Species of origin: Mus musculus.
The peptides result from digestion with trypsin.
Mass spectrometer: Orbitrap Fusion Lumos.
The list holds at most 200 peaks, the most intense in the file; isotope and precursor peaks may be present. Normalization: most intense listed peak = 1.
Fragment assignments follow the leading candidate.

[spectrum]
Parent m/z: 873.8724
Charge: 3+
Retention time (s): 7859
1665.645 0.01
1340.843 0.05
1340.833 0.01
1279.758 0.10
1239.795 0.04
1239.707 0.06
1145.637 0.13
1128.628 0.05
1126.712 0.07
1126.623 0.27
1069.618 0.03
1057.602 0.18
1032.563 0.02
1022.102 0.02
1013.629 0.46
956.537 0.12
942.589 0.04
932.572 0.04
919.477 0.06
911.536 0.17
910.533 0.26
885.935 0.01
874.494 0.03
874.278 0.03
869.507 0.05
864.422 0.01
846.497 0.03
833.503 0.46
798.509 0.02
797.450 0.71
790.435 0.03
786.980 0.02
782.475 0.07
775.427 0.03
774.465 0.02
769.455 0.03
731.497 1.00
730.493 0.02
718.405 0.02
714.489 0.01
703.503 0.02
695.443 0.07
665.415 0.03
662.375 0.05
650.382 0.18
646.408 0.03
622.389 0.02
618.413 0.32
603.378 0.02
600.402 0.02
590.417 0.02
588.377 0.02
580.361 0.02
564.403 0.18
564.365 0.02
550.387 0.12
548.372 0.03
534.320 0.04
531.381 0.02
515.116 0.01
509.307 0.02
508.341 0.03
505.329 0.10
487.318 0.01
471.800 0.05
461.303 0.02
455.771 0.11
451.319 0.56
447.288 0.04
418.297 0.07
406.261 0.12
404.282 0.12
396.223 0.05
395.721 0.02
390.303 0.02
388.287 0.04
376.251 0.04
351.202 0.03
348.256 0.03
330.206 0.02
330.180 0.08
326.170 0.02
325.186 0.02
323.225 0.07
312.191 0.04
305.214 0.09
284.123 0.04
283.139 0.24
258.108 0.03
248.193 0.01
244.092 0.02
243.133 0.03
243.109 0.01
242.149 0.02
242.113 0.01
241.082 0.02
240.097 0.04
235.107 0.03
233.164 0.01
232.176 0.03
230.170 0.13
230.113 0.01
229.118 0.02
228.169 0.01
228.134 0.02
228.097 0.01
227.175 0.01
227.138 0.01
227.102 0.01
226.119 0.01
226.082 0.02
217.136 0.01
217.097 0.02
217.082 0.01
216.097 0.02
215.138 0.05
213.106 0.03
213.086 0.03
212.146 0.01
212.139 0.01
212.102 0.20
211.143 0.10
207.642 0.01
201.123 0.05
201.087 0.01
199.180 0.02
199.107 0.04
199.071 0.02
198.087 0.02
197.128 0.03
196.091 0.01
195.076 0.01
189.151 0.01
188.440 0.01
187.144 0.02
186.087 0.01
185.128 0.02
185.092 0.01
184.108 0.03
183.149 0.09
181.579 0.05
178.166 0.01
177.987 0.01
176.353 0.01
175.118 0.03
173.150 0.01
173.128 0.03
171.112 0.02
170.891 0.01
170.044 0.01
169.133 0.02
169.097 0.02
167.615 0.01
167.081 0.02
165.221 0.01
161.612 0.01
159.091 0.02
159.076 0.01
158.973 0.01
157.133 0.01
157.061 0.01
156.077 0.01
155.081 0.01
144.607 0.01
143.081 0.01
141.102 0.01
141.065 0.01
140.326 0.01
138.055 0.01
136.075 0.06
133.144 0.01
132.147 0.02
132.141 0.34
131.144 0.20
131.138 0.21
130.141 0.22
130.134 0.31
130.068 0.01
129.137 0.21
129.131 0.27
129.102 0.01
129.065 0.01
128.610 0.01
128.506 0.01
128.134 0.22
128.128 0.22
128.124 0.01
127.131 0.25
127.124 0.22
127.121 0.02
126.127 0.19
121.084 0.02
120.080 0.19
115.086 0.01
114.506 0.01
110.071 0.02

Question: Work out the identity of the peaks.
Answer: [(126.127, "reporter ion"), (127.121, "reporter ion"), (127.124, "reporter ion"), (127.131, "reporter ion"), (128.124, "reporter ion"), (128.128, "reporter ion"), (128.134, "reporter ion"), (129.131, "reporter ion"), (129.137, "reporter ion"), (130.134, "reporter ion"), (130.141, "reporter ion"), (131.138, "reporter ion"), (131.144, "reporter ion"), (132.141, "reporter ion"), (132.147, "reporter ion"), (133.144, "reporter ion"), (283.139, "int. PNA"), (305.214, "tag ion"), (312.191, "int. ITP"), (325.186, "int. LPN"), (396.223, "int. LPNA"), (404.282, "b1"), (451.319, "y1"), (487.318, "b2-H2O"), (505.329, "b2"), (509.307, "int. PNALI"), (564.403, "y2"), (590.417, "a3"), (600.402, "b3-H2O"), (618.413, "b3"), (695.443, "y3"), (703.503, "a4"), (731.497, "b4"), (782.475, "y4"), (869.507, "y5"), (942.589, "b6"), (956.537, "y6"), (1013.629, "b7"), (1069.618, "y7"), (1126.712, "b8"), (1239.795, "b9"), (1279.758, "y9"), (1340.843, "b10")]

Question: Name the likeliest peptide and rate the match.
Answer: [TMTpro]-VTILPNALITPLISSSMIK[TMTpro]
Estimated confidence: high
Looks chimeric with: [TMTpro]-TPFFIFSLAESAAVPADVK[TMTpro], 3+, precursor 873.50. Ions: y2 550.387, b3 650.382, y3 665.415, b4 797.450, y5 833.503, b5 910.533, y6 932.572, b6 1057.602